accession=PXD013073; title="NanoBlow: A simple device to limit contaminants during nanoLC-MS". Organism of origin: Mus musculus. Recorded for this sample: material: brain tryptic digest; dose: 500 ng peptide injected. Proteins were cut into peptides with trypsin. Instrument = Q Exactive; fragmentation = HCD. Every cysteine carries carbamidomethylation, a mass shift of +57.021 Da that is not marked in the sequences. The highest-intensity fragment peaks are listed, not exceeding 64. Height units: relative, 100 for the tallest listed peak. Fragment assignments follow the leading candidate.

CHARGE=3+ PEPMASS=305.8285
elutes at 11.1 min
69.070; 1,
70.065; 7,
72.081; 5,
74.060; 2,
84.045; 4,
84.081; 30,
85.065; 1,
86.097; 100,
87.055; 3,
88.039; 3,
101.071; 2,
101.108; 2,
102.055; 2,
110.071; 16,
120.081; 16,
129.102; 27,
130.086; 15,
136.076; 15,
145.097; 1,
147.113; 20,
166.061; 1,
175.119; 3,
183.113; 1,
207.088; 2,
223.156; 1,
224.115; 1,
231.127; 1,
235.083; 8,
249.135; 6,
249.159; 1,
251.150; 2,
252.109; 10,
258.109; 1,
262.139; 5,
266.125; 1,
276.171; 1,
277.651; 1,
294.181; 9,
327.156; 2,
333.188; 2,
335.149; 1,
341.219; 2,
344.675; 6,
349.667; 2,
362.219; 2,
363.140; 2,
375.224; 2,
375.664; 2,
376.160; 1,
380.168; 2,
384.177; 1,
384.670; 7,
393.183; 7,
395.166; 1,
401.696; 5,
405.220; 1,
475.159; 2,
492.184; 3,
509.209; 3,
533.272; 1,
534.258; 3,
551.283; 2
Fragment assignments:
74.060,y1++
84.045,imm(E-H2O)
84.081,imm(K-NH3)
86.097,imm(L/I)
87.055,imm(N)
101.071,imm(Q)
101.108,imm(K)
102.055,imm(E)
110.071,imm(H)
120.081,imm(F)
129.102,y1-H2O
130.086,y1-NH3
147.113,y1
224.115,internal NH-CO
252.109,internal NH
258.109,internal QE
266.125,internal HQ
276.171,y2-H2O
294.181,y2
344.675,y5++
380.168,internal NHQ
393.183,y6-NH3++
395.166,internal HQE
401.696,y6++
509.209,internal NHQE
533.272,y4-H2O
534.258,y4-NH3
551.283,y4
Likeliest peptide: LNHQEFK (99%)
PTMs: none | Share of listed intensity explained: 75% | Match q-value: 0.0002 | Protein match: Spectrin alpha chain, non-erythrocytic 1 (Sptan1, P16546) | Location: 2343-2349